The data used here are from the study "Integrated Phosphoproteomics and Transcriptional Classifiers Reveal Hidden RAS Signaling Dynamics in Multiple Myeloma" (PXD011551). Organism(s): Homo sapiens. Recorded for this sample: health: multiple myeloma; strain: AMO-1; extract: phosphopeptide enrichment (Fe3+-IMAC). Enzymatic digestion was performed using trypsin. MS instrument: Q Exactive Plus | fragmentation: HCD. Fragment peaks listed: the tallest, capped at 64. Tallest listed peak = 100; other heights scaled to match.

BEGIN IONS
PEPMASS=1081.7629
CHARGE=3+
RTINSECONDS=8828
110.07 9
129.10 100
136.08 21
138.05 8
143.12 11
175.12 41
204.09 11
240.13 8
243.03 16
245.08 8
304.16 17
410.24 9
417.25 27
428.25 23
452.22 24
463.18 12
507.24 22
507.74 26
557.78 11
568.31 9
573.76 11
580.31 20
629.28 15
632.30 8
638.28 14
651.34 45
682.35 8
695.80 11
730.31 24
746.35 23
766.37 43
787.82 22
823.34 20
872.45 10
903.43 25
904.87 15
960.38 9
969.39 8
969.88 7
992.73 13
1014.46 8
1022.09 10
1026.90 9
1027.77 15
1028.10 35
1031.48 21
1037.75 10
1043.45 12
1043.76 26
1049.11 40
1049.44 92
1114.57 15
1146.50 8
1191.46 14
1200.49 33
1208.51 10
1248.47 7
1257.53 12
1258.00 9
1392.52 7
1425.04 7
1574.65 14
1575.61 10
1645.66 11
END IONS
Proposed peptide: GLKEGM(ox)NPSYDEYADS(ph)DEDQHDAYLER
P(correct): 99%
Other candidates: none
Modifications: oxidation on M6 and phosphorylation on S16
Chemical formula: C132H192N35O57PS
Calculated mass: 3242.2660 Da
Intensity explained: 65%
Protein's organism: Homo sapiens
Stretches of unproven order: G1-E4, G5-N7, P8-S16
Peak assignments:
* 110.07 = immonium H
* 136.08 = immonium Y
* 143.12 = a2
* 175.12 = y1
* 245.08 = internal DE
* 304.16 = y2
* 410.24 = b4-H2O
* 417.25 = y3
* 428.25 = b4
* 452.22 = y7²⁺
* 463.18 = internal PSYD
* 507.24 = y8-H2O²⁺
* 507.74 = y8-NH3²⁺
* 568.31 = b6-CH4SO
* 573.76 = y9²⁺
* 580.31 = y4
* 629.28 = y10-H2O²⁺
* 638.28 = y10²⁺
* 651.34 = y5
* 682.35 = b7-CH4SO
* 695.80 = y11²⁺
* 730.31 = y12-H3PO4²⁺
* 746.35 = b7
* 766.37 = y6
* 787.82 = y13-H3PO4²⁺
* 823.34 = y14-H3PO4²⁺
* 903.43 = y7
* 904.87 = y15-H3PO4²⁺
* 969.39 = y16-H3PO4²⁺
* 1014.46 = y8-NH3
* 1026.90 = y17-H3PO4²⁺
* 1031.48 = y8
* 1049.11 = precursor-H3PO4³⁺
* 1049.44 = precursor-H3PO4³⁺+i
* 1200.49 = y20-H3PO4²⁺
* 1645.66 = y14-H3PO4